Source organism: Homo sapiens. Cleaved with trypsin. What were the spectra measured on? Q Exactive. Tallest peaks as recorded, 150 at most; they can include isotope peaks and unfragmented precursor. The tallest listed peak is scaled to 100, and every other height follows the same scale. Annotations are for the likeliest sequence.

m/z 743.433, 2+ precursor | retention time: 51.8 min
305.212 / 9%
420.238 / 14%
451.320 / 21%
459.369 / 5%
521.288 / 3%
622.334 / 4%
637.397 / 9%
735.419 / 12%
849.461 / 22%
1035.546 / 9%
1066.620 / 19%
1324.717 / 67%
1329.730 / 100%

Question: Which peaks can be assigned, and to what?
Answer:
y1 451.320
y2 637.397
y6 1066.620
b1 420.238
b2 521.288
b3 622.334
b4 735.419
b5 849.461
b6 1035.546
tag ion 305.212

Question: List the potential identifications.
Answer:
1. [TMTpro]-DTTLNWK[TMTpro], high, 99%

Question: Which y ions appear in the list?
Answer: y1, y2 and y6.

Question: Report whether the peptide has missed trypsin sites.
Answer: None.

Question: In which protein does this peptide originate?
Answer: Thymidylate kinase (DTYMK, P23919), residues 170 to 176.

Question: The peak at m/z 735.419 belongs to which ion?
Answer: Identity of m/z 735.419: b4 - the first 4 residues (DTTL), charge 1+.